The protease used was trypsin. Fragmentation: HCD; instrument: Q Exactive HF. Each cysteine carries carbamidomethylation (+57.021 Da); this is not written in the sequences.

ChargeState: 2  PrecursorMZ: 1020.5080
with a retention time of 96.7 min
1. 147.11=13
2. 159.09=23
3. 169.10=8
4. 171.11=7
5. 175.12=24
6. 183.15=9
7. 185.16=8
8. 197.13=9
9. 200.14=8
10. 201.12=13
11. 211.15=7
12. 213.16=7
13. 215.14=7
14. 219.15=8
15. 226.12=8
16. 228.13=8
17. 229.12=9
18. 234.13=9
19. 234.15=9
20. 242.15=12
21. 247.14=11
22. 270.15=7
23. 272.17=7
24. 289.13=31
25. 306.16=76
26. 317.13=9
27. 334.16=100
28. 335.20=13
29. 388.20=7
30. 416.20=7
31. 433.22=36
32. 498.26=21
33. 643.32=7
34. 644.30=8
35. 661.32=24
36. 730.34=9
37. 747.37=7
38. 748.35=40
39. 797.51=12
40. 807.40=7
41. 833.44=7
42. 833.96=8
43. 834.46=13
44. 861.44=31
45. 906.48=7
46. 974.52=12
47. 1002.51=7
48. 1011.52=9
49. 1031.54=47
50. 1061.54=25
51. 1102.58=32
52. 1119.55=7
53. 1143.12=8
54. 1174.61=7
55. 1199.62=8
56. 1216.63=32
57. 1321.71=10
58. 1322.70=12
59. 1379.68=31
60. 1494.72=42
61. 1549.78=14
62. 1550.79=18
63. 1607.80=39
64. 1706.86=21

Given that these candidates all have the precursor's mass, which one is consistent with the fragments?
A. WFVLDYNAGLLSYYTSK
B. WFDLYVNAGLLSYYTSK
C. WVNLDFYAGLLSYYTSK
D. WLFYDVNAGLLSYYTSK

WFVLDYNAGLLSYYTSK, choice A. Totals of matched b and y ions: 16 for A, 14 for B, 11 for C and 12 for D.

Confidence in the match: 99%
Peak annotations: 147.11: y1 +K, 234.15: y2 +S, 335.20: y3 +T, 498.26: y4 +Y, 661.32: y5 +Y, 748.35: y6 +S, 861.44: y7 +L, 974.52: y8 +L, 1031.54: y9 +G, 1102.58: y10 +A, 1216.63: y11 +N, 1494.72: y13 +DY, 1607.80: y14 +L, 1706.86: y15 +V, 334.16: b2 +WF, 433.22: b3 +V, 730.34: y6-H2O, 643.32: b5-H2O, 306.16: a2, 171.11: int(GL), 185.16: int(VL-CO), 201.12: int(LS), 213.16: int(VL), 219.15: int(FV-CO), 229.12: int(LD), 242.15: int(AGL), 247.14: int(FV), 159.09: imm W